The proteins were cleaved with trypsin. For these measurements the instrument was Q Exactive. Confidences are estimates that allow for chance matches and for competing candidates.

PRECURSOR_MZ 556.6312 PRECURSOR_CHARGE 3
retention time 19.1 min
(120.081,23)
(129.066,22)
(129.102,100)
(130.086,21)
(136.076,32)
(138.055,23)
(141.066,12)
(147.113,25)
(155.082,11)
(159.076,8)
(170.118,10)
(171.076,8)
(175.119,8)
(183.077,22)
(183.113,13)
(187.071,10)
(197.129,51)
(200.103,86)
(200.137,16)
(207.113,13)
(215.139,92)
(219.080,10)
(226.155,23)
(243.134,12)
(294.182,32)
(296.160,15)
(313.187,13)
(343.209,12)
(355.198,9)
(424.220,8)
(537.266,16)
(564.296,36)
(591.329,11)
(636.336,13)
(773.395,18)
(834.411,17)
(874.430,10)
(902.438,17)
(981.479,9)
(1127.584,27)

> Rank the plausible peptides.
EIAQVPKEHVNEFK, 0.99

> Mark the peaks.
120.081: imm. F, 129.102: y1-H2O, 130.086: y1-NH3, 147.113: y1, 215.139: a2, 243.134: b2, 294.182: y2, 296.160: b3-H2O, 313.187: internal IAQ, 355.198: internal PKE, 424.220: b4-H2O, 537.266: y4, 564.296: y9^2, 591.329: internal PKEHV, 636.336: y5, 773.395: y6, 902.438: y7, 1127.584: y9

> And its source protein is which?
UTP--glucose-1-phosphate uridylyltransferase (AA0117_g7352, A0A177DF97, Alternaria alternata), residues 315 to 328; the same sequence is also encoded elsewhere (other genes: 2).

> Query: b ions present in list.
b2.